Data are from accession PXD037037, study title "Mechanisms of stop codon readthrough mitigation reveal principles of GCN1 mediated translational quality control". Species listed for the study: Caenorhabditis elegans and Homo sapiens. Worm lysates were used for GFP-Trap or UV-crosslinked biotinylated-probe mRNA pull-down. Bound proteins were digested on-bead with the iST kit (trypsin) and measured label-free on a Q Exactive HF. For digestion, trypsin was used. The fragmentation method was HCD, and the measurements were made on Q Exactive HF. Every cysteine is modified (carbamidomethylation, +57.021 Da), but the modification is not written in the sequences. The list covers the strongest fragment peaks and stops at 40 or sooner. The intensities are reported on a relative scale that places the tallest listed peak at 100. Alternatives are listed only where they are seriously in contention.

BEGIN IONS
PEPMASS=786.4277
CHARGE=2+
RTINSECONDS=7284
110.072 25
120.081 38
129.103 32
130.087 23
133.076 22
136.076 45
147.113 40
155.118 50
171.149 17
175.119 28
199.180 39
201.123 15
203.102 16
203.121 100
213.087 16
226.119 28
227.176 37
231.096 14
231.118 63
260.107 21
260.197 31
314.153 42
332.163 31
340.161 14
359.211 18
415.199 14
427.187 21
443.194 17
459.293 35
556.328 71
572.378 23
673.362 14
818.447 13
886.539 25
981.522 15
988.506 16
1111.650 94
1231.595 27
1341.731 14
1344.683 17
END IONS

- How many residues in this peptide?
  14 residues.

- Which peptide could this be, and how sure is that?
  VMTEPQNSLLAQLK
Assignment confidence: 99%

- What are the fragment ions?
  y(1)-18 at 129.103, y(1)-17 at 130.087, y(1) at 147.113, internal LL-28 at 199.180, internal SL at 201.123, internal TE-28 at 203.102, a(2) at 203.121, internal TE-18 at 213.087, internal PQ at 226.119, internal LL at 227.176, internal TE at 231.096, b(2) at 231.118, y(2) at 260.197, b(3)-18 at 314.153, b(3) at 332.163, internal PQN at 340.161, b(4)-18 at 443.194, y(4) at 459.293, y(10)^2 at 556.328, y(5) at 572.378, y(8) at 886.539, y(10) at 1111.650, y(12) at 1341.731

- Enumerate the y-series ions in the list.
  y1, y2, y4, y5, y8, y10 and y12.

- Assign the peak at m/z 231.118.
  m/z: 231.118 | Ion: b(2) | Description: the first 2 residues (VM), charge 1+